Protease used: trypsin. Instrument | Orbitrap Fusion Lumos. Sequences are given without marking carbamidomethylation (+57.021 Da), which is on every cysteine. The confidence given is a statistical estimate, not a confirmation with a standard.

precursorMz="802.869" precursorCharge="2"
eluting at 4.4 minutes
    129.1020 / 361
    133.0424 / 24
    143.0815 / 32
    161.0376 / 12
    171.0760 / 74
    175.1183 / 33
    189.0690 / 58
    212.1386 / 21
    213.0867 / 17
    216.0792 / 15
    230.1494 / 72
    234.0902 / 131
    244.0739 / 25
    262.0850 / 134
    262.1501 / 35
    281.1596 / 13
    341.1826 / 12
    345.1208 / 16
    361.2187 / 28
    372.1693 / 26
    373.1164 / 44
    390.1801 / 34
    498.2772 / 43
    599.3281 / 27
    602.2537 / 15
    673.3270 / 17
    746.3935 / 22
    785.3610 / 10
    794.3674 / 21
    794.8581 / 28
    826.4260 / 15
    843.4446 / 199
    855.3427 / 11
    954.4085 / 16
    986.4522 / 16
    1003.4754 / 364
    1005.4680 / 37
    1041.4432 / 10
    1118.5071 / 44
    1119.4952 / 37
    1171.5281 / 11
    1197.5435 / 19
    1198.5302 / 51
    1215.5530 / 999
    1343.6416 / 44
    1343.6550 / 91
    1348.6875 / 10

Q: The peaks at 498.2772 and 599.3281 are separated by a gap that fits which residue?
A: The step is 101.0509; threonine (T) has residue mass 101.0477 and matches it.

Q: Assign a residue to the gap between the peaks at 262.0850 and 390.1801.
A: The observed gap, 128.0951, agrees with the residue mass of lysine (K), 128.0950.

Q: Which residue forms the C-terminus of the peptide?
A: Arginine, symbol R.

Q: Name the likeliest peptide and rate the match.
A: CTKPDCPFTHVSR (0.99)

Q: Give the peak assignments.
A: 175.12 y1; 262.15 y2; 361.22 y3; 498.28 y4; 599.33 y5; 746.39 y6; 843.44 y7; 1003.48 y8; 1118.51 y9; 1215.55 y10; 1343.66 y11; 262.09 b2; 390.18 b3; 602.25 b5; 826.43 y7-NH3; 986.45 y8-NH3; 1197.54 y10-H2O; 1198.53 y10-NH3; 244.07 b2-H2O; 372.17 b3-H2O; 133.04 a1; 234.09 a2; 212.14 int. TK-H2O; 213.09 int. PD; 230.15 int. TK; 341.18 int. KPD; 373.12 int. PDC

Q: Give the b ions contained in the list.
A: b2, b3 and b5.

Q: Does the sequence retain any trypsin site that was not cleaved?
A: No missed cleavages.